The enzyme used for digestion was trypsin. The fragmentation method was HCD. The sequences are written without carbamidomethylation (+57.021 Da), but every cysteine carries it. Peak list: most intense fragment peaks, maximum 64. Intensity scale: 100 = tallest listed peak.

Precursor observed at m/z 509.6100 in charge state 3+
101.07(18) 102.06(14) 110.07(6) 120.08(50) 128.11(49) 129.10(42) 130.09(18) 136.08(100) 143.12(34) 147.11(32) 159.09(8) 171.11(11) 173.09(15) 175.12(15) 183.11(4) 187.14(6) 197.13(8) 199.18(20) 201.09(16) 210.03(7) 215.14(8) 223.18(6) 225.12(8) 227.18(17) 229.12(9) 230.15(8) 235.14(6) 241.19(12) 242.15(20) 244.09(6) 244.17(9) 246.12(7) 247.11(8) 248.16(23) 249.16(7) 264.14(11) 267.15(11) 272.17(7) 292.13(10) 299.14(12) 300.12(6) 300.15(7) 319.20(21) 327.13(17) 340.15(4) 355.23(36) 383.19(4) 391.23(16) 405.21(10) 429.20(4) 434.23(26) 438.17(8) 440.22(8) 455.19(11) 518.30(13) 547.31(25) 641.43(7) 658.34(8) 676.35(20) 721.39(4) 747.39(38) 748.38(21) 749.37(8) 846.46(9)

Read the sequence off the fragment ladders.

Converting the precursor at m/z 509.6100 (3+) to neutral mass gives 1525.808 Da.

y ladder as read from the C-terminus, with water plus a proton (19.018) as the base:
y1 147.11: +128.09 = K
y2 248.16: +101.05 = T
y3 319.20: +71.04 = A
y4 434.23: +115.03 = D
y5 547.31: +113.08 = L/I
y6 676.35: +129.04 = E
y7 747.39: +71.04 = A
y8 846.46: +99.07 = V
Gap between the last y ion and the whole peptide (MH+): 680.36 = a stretch of undetermined residues

b series | from N-terminus | start H+ (1.007):
b2 227.18: +226.17 = possibly L/I + L/I
b3 355.23: +128.05 = Q
b4 518.30: +163.07 = Y

The complement of y 846.46 lies 163.06 from b 518.30: Y

Reading, N- to C-terminus: {226.17}QYYVAELDATK (unresolved stretches are given as masses). L stands for leucine or isoleucine, which have the same mass.

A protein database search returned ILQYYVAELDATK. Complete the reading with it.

226.17 Da is IL, whose residues add up to 226.168.
Total: 1525.803 Da calculated, 1525.808 Da from the precursor.

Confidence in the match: 99%
Assigned peaks:
101.07 imm Q
102.06 imm E
129.10 y(1)-H2O
130.09 y(1)-NH3
136.08 imm Y
143.12 int(VA-CO)
147.11 y(1)
171.11 int(VA)
173.09 int(AT)
199.18 a(2)
201.09 int(AE)
227.18 b(2)
229.12 int(LD)
230.15 y(2)-H2O
242.15 int(LQ)
248.16 y(2)
264.14 int(QY-CO)
292.13 int(QY)
299.14 int(YY-CO)
300.15 int(VAE)
319.20 y(3)
327.13 int(YY)
355.23 b(3)
405.21 int(LQY)
429.20 int(AELD)
434.23 y(4)
455.19 int(QYY)
518.30 b(4)
547.31 y(5)
658.34 y(6)-H2O
676.35 y(6)
747.39 y(7)
846.46 y(8)